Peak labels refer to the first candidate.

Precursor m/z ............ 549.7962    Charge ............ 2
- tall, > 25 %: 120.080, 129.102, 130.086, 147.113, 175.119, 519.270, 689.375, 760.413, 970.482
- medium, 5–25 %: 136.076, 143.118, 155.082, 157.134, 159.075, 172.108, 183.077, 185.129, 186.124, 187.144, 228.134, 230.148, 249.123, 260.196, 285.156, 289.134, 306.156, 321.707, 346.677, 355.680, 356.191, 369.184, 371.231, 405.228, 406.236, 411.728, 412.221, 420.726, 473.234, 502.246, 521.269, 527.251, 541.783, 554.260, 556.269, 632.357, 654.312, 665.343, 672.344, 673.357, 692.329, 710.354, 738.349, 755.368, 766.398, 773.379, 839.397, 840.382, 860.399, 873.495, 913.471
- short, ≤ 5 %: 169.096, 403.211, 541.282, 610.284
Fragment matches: imm. F (120.080), y1-18 (129.102), y1-17 (130.086), y1 (147.113), b2-17 (169.096), b2 (186.124), y2 (260.196), b6-18(2+) (346.677), b6(2+) (355.680), y3-18 (371.231), p-17(2+) (541.282), p-17(2+) M+1 (541.783), y5 (665.343), b6-18 (692.329), b6 (710.354), y6 (766.398), b7 (839.397), y7 (913.471), y8 (970.482)
Best match: KGFTFEELK, probability 99%
Modified residues: none
Molecular formula: C52H79N11O15
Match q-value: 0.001
Measured neutral mass: 1097.578 Da
Peptide ends: one end was not made by the enzyme

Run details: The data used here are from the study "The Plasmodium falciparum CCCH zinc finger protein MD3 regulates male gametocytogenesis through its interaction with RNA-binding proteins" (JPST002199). Recorded for this sample: organism: Plasmodium falciparum. Protein cleavage by trypsin. Dissociation method: HCD.